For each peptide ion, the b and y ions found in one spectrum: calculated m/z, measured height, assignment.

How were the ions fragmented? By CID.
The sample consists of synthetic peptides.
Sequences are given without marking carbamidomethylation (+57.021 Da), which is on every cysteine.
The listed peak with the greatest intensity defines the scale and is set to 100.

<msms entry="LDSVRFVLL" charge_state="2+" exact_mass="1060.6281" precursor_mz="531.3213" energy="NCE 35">
<peak_mz>229.118 245.186 316.150 344.254 359.698 409.232 415.219 417.266 465.774 474.779 491.323 571.320 647.424 718.388 746.492 817.457 833.524 930.541 948.551</peak_mz>
<rel_int>7.0 28.0 1.0 1.0 2.0 12.0 2.0 3.0 100.0 9.0 6.0 5.0 7.0 5.0 3.0 71.0 20.0 38.0 2.0</rel_int>
<label>"b2" "y2" "b3" "y3" "b6^2" "b7^2" "b4" "y7^2" "b8^2" "y8^2" "y4" "b5" "y5" "b6" "y6" "b7" "y7" "b8" "y8"</label>
</msms>

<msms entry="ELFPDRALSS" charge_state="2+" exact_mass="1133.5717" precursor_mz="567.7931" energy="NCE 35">
<peak_mz>193.082 243.134 306.166 373.196 377.203 379.695 390.202 415.214 446.730 471.756 487.255 503.272 515.272 533.304 602.282 648.331 745.384 758.383 829.420 892.452 942.504 1029.536</peak_mz>
<rel_int>16.0 20.0 3.0 47.0 5.0 2.0 19.0 2.0 47.0 10.0 5.0 5.0 33.0 5.0 2.0 9.0 100.0 6.0 4.0 23.0 22.0 2.0</rel_int>
<label>"y2" "b2" "y3" "y7^2" "y4" "b6^2" "b3" "b7^2" "y8^2" "b8^2" "b4" "y9^2" "b9^2" "y5" "b5" "y6" "y7" "b6" "b7" "y8" "b8" "b9"</label>
</msms>

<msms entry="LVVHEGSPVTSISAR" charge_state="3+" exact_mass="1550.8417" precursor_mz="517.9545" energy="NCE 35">
<peak_mz>175.119 213.160 223.640 246.156 267.156 318.179 333.188 361.695 410.222 415.740 446.272 449.287 459.756 487.767 510.280 533.304 552.288 553.796 578.330 610.338 620.818 634.352 635.351 653.854 670.352 689.372 722.383 733.420 819.436 918.504 1019.552 1106.584</peak_mz>
<rel_int>1.3 5.3 1.3 9.3 5.3 46.7 84.0 1.3 50.7 30.7 100.0 1.3 86.7 4.0 57.3 60.0 5.3 18.7 1.3 32.0 1.3 97.3 29.3 21.3 24.0 2.7 29.3 2.7 2.7 36.0 5.3 1.3</rel_int>
<label>"y1" "b2" "y4^2" "y2" "y5^2" "b6^2" "y3" "b7^2" "b8^2" "y8^2" "y4" "b4" "b9^2" "y10^2" "b10^2" "y5" "y11^2" "b11^2" "b5" "b12^2" "y12^2" "y6" "b6" "b13^2" "y13^2" "b14^2" "b7" "y7" "b8" "b9" "b10" "b11"</label>
</msms>